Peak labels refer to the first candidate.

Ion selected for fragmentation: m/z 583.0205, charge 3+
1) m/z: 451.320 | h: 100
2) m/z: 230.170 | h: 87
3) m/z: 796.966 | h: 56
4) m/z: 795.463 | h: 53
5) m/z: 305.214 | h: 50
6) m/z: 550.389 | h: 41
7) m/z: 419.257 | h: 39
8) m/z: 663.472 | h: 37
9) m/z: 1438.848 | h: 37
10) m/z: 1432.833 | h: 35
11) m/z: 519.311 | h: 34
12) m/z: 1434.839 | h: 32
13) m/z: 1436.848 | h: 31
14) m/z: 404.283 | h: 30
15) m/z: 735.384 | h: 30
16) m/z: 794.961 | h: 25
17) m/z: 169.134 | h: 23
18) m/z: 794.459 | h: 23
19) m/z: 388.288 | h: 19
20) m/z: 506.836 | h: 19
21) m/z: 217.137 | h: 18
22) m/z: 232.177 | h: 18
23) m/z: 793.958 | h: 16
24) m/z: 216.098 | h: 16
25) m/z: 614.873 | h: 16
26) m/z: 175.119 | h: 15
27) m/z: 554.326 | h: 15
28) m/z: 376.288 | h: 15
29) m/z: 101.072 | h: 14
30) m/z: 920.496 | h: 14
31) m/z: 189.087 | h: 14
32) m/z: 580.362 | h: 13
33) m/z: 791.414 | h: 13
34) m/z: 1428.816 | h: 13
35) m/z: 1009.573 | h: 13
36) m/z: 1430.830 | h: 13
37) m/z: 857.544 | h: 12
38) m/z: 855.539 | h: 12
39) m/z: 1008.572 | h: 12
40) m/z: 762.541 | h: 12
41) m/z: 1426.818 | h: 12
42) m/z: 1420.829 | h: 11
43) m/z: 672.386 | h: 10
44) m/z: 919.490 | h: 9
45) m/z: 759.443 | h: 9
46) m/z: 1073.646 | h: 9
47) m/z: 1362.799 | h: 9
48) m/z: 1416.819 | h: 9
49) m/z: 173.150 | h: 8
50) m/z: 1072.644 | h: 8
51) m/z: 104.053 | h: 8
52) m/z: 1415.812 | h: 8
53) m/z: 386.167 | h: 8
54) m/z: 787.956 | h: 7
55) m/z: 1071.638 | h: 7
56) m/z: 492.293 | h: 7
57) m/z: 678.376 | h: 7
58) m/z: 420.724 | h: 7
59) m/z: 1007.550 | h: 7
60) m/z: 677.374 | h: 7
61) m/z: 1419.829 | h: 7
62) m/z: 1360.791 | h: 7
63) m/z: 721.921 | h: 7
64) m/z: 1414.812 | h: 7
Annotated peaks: 451.320 -> y1; 580.362 -> y2; 506.836 -> y3++; 614.873 -> y5++; 672.386 -> y6++; 404.283 -> b1; 519.311 -> b2; 735.384 -> b4; 376.288 -> a1; 305.214 -> cleaved tag
Sequences that fit:
#1 (+304.21)-VDTDK(+304.21)EK(+304.21) (99%)
Calculated monoisotopic mass: 1746.0345 Da
Error: +3.0 ppm
Residues whose order the peaks leave open: T3-D4

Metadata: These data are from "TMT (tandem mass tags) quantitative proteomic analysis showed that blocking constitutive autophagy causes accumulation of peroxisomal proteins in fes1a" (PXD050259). Taxonomy: Arabidopsis thaliana. Proteins were digested with trypsin. Peptides were fragmented with HCD and the spectra were recorded on Q Exactive HF.